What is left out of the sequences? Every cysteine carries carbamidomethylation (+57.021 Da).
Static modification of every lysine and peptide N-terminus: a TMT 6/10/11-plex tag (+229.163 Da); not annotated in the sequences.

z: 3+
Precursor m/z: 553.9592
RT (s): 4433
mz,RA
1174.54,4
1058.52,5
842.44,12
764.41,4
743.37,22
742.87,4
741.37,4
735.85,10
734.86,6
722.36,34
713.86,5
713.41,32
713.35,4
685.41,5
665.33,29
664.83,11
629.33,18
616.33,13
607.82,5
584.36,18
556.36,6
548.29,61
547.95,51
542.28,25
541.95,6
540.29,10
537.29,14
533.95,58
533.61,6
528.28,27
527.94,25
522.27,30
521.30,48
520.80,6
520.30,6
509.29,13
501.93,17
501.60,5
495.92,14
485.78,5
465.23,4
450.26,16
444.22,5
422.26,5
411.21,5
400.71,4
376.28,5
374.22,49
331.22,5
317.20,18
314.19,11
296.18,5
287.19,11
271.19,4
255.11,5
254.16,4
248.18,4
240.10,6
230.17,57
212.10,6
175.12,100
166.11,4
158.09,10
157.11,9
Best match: SGPLEESERDRR (confidence 99%)
Modifications: only the fixed ones; Formula: C64[13C]4H115N22[15N]O25; Calculated monoisotopic mass: 1658.8539 Da; Precursor error: +1.1 ppm; Explained intensity: 51%; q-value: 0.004; Organism: Homo sapiens; Observed mass: 1658.856 Da; Stretches of unproven order: P3-L4, S7-E8
Peak assignments: 175.12 is y1, 548.29 is precursor-NH3+++, 230.17 is cleaved tag, 547.95 is precursor-H2O+++, 374.22 is b2, 713.41 is b5, 665.33 is b10++, 743.37 is b11++, 584.36 is b4, 317.20 is b1, 842.44 is b6, 314.19 is y2-NH3, 158.09 is y1-NH3, 157.11 is y1-H2O, 556.36 is a4, 734.86 is b11-NH3++, 331.22 is y2, 1058.52 is b8, 607.82 is b9++, 685.41 is a5, 166.11 is y2++, 465.23 is y7-H2O++, 400.71 is y6-H2O++

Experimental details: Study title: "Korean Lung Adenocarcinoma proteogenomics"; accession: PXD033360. The sample was obtained from Homo sapiens. Sample details: material: lung tissue; clinical group: never-smoker lung adenocarcinoma without EGFR or ALK alteration; extract: tryptic peptides, high-pH reversed-phase fraction, global proteome; fraction: 12. Digestion: trypsin. MS instrument: Q Exactive | fragmentation: HCD.